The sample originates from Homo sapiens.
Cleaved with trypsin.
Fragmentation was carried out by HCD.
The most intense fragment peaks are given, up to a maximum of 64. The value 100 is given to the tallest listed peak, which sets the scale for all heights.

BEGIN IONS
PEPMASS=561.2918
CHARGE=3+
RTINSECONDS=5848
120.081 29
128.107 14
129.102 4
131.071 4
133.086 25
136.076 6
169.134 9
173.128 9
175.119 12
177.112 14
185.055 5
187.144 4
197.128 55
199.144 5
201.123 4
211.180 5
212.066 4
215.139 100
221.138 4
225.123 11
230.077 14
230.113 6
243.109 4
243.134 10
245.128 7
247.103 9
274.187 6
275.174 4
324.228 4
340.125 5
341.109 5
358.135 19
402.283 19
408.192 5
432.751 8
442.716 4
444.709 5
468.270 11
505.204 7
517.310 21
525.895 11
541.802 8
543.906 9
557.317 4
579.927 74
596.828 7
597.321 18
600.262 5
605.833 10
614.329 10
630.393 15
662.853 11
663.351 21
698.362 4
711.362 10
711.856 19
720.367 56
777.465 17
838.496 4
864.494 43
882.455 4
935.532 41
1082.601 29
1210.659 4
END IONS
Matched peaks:
- y(1)+, 175.119
- y(2)+, 274.187
- y(3)+, 402.283
- y(4)+, 517.310
- y(5)+, 630.393
- y(6)+, 777.465
- y(7)+, 864.494
- y(7)++, 432.751
- y(8)+, 935.532
- y(8)++, 468.270
- y(9)+, 1082.601
- y(9)++, 541.802
- y(10)+, 1210.659
- y(10)++, 605.833
- y(11)++, 662.853
- y(10)-H2O++, 596.828
- y(10)-NH3++, 597.321
- y(12)-NH3++, 711.362
- imm(F), 120.081
Suggested sequence: [+43.0058]-SLNNQFASFIDKVR
Chance of being right: 99%
Not ruled out: n/a
Modified residues: carbamylation on the N-terminus
Calculated monoisotopic mass: 1680.8584 Da
From protein: Keratin, type II cytoskeletal 1 (KRT1, P04264)